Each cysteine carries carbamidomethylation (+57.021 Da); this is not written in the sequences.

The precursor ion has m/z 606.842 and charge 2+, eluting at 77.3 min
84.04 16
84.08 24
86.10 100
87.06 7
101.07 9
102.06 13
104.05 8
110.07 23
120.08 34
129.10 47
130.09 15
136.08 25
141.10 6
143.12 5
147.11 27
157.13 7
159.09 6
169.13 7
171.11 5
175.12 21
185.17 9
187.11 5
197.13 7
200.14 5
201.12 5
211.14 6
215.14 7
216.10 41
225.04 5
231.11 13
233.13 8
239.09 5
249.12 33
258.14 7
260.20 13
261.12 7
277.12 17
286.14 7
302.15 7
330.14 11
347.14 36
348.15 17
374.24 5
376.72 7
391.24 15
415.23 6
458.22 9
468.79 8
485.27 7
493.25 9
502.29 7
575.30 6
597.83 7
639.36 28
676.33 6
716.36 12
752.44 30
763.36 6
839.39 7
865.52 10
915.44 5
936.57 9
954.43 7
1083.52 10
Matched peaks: 86.10 imm. L/I, 129.10 y1-H2O, 120.08 imm. F, 249.12 a2, 752.44 y6, 639.36 y5, 147.11 y1, 84.08 imm. K-NH3, 110.07 imm. H, 277.12 b2, 348.15 b3, 84.04 imm. E-H2O, 130.09 y1-NH3, 260.20 y2, 102.06 a1, 330.14 b3-H2O, 865.52 y7, 101.07 imm. Q, 493.25 internal-LHQN, 468.79 y8++, 502.29 y4, 87.06 imm. N, 376.72 y6++, 485.27 y4-NH3, 597.83 parent-H2O++, 374.24 y3
Top candidate: EFAILHQNLK [0.99]
Mods: none; Formula: C56H89N15O15; Intensity explained: 59%; Cleavages seen: 8 of 9; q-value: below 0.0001; Protein match: Sorting nexin-27 (Snx27, Q3UHD6); Location: 197-206; Precursor neutral mass: 1211.669 Da

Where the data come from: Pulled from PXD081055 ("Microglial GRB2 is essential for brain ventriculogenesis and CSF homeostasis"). Taxon: Mus musculus. Recorded for this sample: material: whole brain; genotype: microglia-specific Grb2 knockout (Cx3cr1-Cre Grb2 fl/fl); health: hydrocephalus. Protease for the digest: trypsin. Fragment spectra were generated by HCD and measured on Q Exactive Plus.